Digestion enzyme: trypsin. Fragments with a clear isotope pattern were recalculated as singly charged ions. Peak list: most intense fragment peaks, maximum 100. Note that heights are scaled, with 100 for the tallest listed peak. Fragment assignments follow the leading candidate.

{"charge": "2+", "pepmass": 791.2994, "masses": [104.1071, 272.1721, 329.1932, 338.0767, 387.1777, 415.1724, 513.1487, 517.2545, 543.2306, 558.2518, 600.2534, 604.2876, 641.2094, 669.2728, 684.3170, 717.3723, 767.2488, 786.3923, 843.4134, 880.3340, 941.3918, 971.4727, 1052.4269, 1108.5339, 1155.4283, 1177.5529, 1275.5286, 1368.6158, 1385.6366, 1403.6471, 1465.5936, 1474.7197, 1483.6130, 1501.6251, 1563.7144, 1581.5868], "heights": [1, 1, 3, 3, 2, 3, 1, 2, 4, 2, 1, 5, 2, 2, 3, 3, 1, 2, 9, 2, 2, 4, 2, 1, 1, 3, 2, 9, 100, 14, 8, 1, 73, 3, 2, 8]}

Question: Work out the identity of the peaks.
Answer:
ion	m/z
y2+	272.1721
y3+	329.1932
b4-H3PO4+	415.1724
b4+	513.1487
y5+	517.2545
b5-H3PO4+	543.2306
b6-H3PO4+	600.2534
y6+	604.2876
b5+	641.2094
y7+	717.3723
b7-H3PO4+	767.2488
y8-H3PO4+	786.3923
y9-H3PO4+	843.4134
b8-H3PO4+	880.3340
y9+	941.3918
y10-H3PO4+	971.4727
y10-NH3+	1052.4269
y11-H3PO4+	1108.5339
b11-H3PO4+	1155.4283
y12-H3PO4+	1275.5286
p+	1581.5868

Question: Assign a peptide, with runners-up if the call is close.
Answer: [Gln->pyro-Glu]-QPS[Phospho]HQGS[Phospho]ISGMGPR (prob. 0.99)

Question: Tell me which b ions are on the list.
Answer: b4 and b5.